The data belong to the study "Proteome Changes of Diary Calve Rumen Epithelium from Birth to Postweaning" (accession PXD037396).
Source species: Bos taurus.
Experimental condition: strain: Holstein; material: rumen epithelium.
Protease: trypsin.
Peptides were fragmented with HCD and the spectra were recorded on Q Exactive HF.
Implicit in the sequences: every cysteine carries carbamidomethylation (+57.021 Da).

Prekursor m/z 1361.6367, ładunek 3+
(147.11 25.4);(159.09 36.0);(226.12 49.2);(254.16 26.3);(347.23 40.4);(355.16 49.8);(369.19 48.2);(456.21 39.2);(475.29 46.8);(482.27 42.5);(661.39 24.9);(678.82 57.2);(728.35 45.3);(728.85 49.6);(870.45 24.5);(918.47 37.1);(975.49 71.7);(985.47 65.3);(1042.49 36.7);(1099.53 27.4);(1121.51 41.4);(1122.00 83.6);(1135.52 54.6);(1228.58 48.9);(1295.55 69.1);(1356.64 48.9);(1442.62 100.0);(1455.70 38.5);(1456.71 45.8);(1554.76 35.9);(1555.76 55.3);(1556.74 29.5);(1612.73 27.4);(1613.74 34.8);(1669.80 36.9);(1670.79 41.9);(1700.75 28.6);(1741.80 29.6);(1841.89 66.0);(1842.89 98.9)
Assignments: y1 +K 147.11, y3 +SI 347.23, y4 +Q 475.29, y6 +SV 661.39, y8 +PC 918.47, y9 +G 975.49, y10 +C 1135.52, y11 +C 1295.55, y12 +F 1442.62, y14 +GI 1612.73, b2 +RP 254.16, b3 +D 369.19, b4 +L 482.27, b8 870.45, b9 +D 985.47, b10 +G 1042.49, b11 +W 1228.58, b12 +Q 1356.64, b12++ 678.82, b13 +V 1455.70, b13++ 728.35, b14 +V 1554.76, b15 +D 1669.80, b17 +AT 1841.89, y31-NH3++ 1700.75, int PQ 226.12, int PQE 355.16, int TPQE 456.21, Imm-W 159.09, b13++ 13C 728.85, b13 13C 1456.71, b14 13C 1555.76, y14 13C 1613.74, b17 13C 1842.89
Sequence: RPDLPSGFDGWQVVDATPQETSSGIFCCGPCSVQSIK
Estimated confidence: 0.90
Runners-up: none close
Mods: only the fixed ones
Formula: C175H268N48O59S3
Intensity explained: 86%
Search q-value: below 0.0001
Protein: Protein-glutamine gamma-glutamyltransferase K (TGM1, F1MBB7)
Order not fixed by the main ion series: R1-P2, P5-F8, A16-T17, P18-S23, G24-I25, P30-C31, S32-V33, S35-I36